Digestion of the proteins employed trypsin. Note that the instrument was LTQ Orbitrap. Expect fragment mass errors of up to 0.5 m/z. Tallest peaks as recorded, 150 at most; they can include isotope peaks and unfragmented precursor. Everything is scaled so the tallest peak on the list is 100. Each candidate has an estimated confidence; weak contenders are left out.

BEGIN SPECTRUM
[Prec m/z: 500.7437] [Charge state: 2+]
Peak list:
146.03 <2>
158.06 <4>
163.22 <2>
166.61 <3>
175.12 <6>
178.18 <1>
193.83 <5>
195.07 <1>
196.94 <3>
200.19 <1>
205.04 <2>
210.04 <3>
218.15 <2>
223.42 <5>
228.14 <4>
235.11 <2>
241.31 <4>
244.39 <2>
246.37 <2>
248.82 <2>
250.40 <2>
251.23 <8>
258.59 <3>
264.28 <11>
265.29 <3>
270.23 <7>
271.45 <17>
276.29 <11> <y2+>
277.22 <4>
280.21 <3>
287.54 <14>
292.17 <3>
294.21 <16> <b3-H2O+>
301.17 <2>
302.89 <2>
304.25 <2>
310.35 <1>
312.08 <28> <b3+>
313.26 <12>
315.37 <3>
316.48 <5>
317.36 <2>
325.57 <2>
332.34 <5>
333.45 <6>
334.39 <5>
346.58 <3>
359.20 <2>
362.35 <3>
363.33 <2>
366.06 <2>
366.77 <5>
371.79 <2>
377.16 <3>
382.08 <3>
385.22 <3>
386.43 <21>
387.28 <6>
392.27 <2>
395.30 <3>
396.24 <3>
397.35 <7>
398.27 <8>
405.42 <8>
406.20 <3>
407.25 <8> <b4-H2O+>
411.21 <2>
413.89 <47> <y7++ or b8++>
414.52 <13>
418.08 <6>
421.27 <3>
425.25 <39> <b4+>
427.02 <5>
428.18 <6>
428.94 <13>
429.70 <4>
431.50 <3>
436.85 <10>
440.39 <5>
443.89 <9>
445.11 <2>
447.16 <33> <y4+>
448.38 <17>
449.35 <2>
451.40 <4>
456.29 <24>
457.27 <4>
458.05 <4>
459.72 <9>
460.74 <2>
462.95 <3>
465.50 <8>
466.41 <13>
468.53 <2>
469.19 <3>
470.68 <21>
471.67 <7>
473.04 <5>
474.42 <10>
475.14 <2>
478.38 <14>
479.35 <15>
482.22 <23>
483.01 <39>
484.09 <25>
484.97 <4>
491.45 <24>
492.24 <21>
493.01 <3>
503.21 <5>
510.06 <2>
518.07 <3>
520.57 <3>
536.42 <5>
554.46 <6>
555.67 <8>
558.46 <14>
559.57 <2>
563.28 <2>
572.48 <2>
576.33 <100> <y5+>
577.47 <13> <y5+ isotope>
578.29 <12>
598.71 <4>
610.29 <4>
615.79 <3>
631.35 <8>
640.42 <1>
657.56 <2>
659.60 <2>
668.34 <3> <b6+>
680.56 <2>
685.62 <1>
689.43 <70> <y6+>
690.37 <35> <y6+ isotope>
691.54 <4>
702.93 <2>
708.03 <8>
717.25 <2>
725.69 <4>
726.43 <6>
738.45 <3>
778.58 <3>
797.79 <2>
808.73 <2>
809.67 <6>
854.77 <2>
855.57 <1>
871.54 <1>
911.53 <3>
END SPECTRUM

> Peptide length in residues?
9 residues.

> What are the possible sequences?
SSHLENGTR
Certainty: firm, 99%
Next best: none found

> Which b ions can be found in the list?
b3, b4 and b6.

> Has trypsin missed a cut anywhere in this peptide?
None present.

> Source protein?
Dedicator of cytokinesis protein 4 (Dock4, P59764), residues 1952 to 1960.